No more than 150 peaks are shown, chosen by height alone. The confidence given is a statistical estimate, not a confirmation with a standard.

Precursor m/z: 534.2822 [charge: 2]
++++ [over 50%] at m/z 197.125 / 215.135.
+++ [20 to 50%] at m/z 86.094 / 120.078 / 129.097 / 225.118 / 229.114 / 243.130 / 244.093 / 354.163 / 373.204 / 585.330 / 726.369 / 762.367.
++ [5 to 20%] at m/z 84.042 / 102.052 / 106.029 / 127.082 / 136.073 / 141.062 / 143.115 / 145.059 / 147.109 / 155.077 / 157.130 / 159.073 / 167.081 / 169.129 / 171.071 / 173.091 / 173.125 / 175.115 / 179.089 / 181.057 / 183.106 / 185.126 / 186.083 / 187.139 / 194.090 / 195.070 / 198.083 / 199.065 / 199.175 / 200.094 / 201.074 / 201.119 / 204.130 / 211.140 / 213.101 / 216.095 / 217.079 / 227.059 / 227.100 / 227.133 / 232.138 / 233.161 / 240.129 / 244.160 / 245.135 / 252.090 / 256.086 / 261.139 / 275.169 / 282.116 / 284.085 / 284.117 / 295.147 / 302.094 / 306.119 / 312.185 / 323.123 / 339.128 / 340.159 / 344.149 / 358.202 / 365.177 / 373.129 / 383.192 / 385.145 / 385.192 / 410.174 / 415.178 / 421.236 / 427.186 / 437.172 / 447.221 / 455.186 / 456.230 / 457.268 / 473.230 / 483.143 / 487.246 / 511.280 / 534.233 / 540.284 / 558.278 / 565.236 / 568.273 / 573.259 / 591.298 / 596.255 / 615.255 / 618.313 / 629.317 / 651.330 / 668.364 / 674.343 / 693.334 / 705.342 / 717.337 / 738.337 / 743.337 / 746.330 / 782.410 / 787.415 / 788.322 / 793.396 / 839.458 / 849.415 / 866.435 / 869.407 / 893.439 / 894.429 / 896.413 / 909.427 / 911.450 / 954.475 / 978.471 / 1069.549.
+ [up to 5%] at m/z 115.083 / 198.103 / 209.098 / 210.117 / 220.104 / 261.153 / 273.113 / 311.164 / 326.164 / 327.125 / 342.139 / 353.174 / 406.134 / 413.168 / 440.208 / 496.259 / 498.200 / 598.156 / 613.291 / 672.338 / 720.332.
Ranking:
1. IDLPAANPEK (confidence 90%)
Precursor mass error: -15.0 ppm | Intensity explained: 11% | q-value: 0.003 | Source protein: Translation initiation factor IF-2 (infB, A0AAE9GK54) | Residues: 472-481 | Measured neutral mass: 1066.550 Da
Fragment matches: 147.109 -> y1, 373.204 -> y3, 487.246 -> y4, 558.278 -> y5, 629.317 -> y6, 726.369 -> y7, 839.458 -> y8, 954.475 -> y9, 229.114 -> b2, 421.236 -> b4-H2O, 201.119 -> a2, 84.042 -> imm. E-H2O, 86.094 -> imm. L/I

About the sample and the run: Sample conditions: organism: Leptospira biflexa; strain: serovar Patoc strain Patoc 1 (Paris); fraction: gel section 4. Digested with trypsin. The data come from Q Exactive.